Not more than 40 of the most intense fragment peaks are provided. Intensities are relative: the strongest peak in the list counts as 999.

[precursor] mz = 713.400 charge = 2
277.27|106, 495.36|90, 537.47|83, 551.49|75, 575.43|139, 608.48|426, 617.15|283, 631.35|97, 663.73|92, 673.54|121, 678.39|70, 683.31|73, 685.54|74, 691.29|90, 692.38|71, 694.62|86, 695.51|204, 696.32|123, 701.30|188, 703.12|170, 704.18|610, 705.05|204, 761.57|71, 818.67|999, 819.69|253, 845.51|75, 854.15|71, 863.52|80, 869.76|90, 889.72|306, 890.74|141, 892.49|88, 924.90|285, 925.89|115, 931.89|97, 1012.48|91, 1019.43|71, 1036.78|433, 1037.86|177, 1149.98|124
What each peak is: {"y(5)": 551.49, "y(8) +PLG": 818.67, "y(9) +A": 889.72, "y(10) +F": 1036.78, "y(11)^2 +I": 575.43, "b(2) +YL": 277.27, "b(4) +IF": 537.47, "y(6) or b(5)": 608.48, "prec-18^2": 704.18, "y(8) M+1": 819.69, "y(9) M+1": 890.74, "y(10) M+1": 1037.86}
Possible identities:
1. YLIFAPLGFATGR	0.99
Explained intensity: 53% | Cleavages seen: 5 of 12 | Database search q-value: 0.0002 | Neutral mass: 1424.785 Da | Stretches of unproven order: Y1-L2, P6-G8, F9-R13

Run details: This sample is of Selaginella moellendorffii origin. Recorded for this sample: run type: fraction series; material: green tissue; extract: native protein extract, size exclusion chromatography; fraction: SEC fraction 12. enzyme=trypsin. Acquisition was done on Orbitrap Fusion Lumos. Fragment masses are of low resolution, good to about 0.5 m/z.